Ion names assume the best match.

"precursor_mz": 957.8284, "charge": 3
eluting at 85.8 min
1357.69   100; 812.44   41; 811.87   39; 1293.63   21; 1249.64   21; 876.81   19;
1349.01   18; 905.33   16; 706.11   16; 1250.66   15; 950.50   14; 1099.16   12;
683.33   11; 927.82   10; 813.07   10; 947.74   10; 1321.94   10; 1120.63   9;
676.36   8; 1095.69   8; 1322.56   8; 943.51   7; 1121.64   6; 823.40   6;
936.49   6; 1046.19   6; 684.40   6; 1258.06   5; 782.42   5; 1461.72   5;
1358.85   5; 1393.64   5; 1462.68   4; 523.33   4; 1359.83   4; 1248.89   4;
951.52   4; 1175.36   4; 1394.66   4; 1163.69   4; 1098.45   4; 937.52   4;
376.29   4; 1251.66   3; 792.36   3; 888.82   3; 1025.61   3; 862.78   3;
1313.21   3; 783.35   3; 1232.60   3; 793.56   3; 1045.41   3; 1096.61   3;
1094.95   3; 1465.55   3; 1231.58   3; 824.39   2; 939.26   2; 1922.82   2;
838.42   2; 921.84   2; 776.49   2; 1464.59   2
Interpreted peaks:
| m/z | ion |
|---|---|
| 376.29 | y1 |
| 523.33 | y2 |
| 676.36 | b4 |
| 683.33 | y3 |
| 684.40 | y3+i |
| 706.11 | b10²⁺ |
| 782.42 | y4 |
| 783.35 | y4+i |
| 811.87 | b12²⁺ |
| 823.40 | b5 |
| 824.39 | b5+i |
| 838.42 | y13²⁺ |
| 876.81 | b13²⁺ |
| 905.33 | b14²⁺ |
| 936.49 | b6 |
| 937.52 | b6+i |
| 950.50 | y6 |
| 951.52 | y6+i |
| 1045.41 | b17²⁺ |
| 1094.95 | b18²⁺ |
| 1098.45 | y17²⁺ |
| 1120.63 | y8 |
| 1121.64 | y8+i |
| 1231.58 | y9-H2O |
| 1232.60 | y9-NH3 |
| 1249.64 | y9 |
| 1250.66 | y9+i |
| 1293.63 | y20²⁺ |
| 1393.64 | b10-NH3 |
| 1394.66 | b10-NH3+i |
| 1461.72 | y11 |
| 1462.68 | y11+i |
Peptide: [TMT6plex]-GPYEFIC[Carbamidomethyl]TGRPDEGIPAVC[Carbamidomethyl]FK[TMT6plex]
Reliability: confident
Formula: C124[13C]8H201N29[15N]2O36S2
Precursor error: +4.6 ppm
Intensity explained: 48%
Backbone bonds with an ion: 14 of 20
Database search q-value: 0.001
Measured neutral mass: 2870.463 Da
Specificity: one end was not made by the enzyme

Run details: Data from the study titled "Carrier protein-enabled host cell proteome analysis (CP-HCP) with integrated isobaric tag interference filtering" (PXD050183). The analysed material came from Escherichia coli. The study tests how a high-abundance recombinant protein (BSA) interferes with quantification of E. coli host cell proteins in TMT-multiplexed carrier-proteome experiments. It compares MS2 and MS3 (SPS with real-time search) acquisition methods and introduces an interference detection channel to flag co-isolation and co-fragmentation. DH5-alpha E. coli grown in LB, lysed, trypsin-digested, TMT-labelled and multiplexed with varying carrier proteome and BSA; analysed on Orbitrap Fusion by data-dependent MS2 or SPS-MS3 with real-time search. Sample details: strain: DH5-alpha; material: cell lysate digest; medium: LB broth. The enzyme used for digestion was trypsin. The peptide ions were fragmented by CID; the mass spectrometer was Orbitrap Fusion. Fragment masses are of low resolution, good to about 0.5 m/z.